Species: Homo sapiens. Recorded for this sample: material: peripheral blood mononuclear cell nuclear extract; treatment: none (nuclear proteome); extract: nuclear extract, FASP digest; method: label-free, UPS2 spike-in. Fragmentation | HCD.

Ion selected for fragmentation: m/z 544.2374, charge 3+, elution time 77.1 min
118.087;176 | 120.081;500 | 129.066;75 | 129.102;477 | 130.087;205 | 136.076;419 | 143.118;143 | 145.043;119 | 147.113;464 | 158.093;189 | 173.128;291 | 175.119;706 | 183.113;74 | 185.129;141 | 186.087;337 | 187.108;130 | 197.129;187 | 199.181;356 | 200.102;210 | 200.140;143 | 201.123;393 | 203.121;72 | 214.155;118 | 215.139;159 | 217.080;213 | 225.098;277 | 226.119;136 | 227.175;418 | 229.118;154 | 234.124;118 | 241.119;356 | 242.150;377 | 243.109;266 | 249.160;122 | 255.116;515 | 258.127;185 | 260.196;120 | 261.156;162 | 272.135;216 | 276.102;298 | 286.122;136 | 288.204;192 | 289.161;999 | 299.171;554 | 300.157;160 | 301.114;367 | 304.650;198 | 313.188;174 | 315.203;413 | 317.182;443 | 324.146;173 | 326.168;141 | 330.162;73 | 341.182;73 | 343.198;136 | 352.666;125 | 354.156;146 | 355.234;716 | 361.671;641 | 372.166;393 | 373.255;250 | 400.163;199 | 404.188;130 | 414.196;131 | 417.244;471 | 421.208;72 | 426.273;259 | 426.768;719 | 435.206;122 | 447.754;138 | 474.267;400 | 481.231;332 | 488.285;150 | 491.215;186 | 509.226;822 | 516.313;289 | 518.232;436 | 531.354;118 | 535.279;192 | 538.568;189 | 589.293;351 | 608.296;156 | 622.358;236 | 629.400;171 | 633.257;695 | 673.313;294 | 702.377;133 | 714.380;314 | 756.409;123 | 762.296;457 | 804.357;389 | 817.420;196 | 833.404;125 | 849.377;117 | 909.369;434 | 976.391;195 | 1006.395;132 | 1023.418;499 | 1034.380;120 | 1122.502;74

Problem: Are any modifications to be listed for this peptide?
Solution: No.

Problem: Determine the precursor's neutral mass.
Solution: It comes to 1629.690 Da, via (m/z − 1.00728) × 3.

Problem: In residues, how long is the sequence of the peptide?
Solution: The peptide is 13 residues long.

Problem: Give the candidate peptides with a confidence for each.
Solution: HSFHVNFEDNDNR, 0.99

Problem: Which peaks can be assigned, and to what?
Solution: 289.161 y2, 509.226 b4, 175.119 y1, 633.257 y5, 361.671 b6²⁺, 255.116 b4²⁺, 120.081 Imm-F, 1023.418 y8, 762.296 y6, 518.232 y4, 909.369 y7, 372.166 b3, 481.231 a4, 225.098 b2, 272.135 y2-NH3, 304.650 b5²⁺, 538.568 precursor-NH3³⁺, 158.093 y1-NH3, 491.215 b4-H2O, 608.296 b5, 354.156 b3-H2O, 1006.395 y8-NH3, 404.188 y3, 352.666 b6-H2O²⁺, 435.206 b7²⁺

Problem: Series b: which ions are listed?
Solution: b2, b3, b4, b5, b6 and b7.

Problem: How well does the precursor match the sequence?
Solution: The m/z should be 544.2380 in theory, so the error is -1.0 ppm.